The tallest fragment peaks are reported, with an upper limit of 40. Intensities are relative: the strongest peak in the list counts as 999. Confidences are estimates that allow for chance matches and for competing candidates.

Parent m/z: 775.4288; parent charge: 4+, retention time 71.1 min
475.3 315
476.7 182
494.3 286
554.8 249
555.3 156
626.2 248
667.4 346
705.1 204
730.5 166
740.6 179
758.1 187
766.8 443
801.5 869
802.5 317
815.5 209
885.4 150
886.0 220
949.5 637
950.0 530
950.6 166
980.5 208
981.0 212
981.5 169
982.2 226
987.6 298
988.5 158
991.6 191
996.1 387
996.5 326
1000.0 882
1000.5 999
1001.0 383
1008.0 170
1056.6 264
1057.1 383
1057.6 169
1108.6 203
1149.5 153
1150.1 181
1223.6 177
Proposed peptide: [+304.2071]-VAPGTAWITGANK[+304.2071]DGVHAENVVAGR
Chance of being right: 90%
Formula: C124[13C]14H222N36[15N]4O40
Explained intensity: 58%
Bond coverage: 10 of 24
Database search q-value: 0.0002
Order taken from the database: V1-A2, P3-T5, G10-A11, N12-K13, G15-H17, A18-R25
Marked peaks:
475.3  b(2)
494.3  b(7)++
554.8  y(11)++
667.4  y(17)+++
705.1  y(18)+++
730.5  b(5)
766.8  y(19)+++
801.5  b(6)
802.5  b(6) isotope
815.5  y(8)
886.0  y(14)++
949.5  y(16)++
987.6  b(7)
988.5  b(7) isotope
996.1  b(14)++
1000.5  y(17)++
1057.1  y(18)++
1108.6  y(11)
1150.1  y(19)++
1223.6  y(12)

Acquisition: Biological source: Streptomyces formicae. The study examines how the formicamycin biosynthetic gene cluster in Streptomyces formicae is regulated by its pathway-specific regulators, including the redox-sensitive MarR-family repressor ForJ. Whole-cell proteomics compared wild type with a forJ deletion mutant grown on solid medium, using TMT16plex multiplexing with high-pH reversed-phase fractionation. Sample details: material: whole-cell biomass; medium: SFM agar; time: 5 days growth. The protease here was trypsin. MS instrument: Orbitrap Eclipse | fragmentation: CID. Expect fragment mass errors of up to 0.5 m/z.